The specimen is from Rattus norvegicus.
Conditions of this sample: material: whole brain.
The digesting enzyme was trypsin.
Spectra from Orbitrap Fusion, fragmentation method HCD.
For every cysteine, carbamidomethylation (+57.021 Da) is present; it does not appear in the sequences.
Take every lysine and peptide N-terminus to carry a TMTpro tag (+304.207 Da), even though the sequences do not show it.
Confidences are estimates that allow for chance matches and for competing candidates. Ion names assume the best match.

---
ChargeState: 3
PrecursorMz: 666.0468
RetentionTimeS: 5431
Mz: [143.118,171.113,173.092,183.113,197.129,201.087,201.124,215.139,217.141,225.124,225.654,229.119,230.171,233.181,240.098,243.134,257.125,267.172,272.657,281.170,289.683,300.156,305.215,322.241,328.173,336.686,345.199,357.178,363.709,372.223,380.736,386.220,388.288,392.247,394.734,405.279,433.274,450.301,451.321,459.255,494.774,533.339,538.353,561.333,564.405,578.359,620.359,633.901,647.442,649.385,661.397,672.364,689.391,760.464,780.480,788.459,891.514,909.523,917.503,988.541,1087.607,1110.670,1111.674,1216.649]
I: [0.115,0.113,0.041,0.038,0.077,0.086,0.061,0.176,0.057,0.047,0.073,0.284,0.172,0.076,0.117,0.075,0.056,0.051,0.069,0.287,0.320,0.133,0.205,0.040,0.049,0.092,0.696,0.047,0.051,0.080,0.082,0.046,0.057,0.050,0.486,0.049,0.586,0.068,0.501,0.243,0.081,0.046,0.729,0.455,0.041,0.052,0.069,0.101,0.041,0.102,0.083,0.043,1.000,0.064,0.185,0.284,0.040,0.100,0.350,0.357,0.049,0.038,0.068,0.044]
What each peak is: 451.321 (y1 +K); 538.353 (y2 +S); 780.480 (y4 +LE); 909.523 (y5 +E); 433.274 (b1 +Q); 561.333 (b2 +Q); 689.391 (b3 +Q); 788.459 (b4 +V); 917.503 (b5 +E); 988.541 (b6 +A); 1087.607 (b7 +V); 1216.649 (b8 +E); 649.385 (y3-18); 891.514 (y5-18); 672.364 (b3-17); 405.279 (a1); 533.339 (a2); 661.397 (a3); 760.464 (a4); 143.118 (int(AV-28)); 171.113 (int(AV)); 173.092 (int(EA-28)); 201.087 (int(EA)); 201.124 (int(VE-28)); 215.139 (int(EL-28)); 225.124 (int(EL-18)); 229.119 (int(VE)); 243.134 (int(EL)); 257.125 (int(QQ)); 300.156 (int(VEA)); 357.178 (int(QVE)); 305.215 (tag ion)
Putative peptide: QQQVEAVELESK (0.99)
Elemental formula: C74[13C]14H148N18[15N]4O29
Precursor error: +2.6 ppm
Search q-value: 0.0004
From protein: Kinectin 1 (Ktn1, A0A8I6A4W2)
Location: 1036-1047
Observed mass: 1995.119 Da
Residues whose order the peaks leave open: L9-E10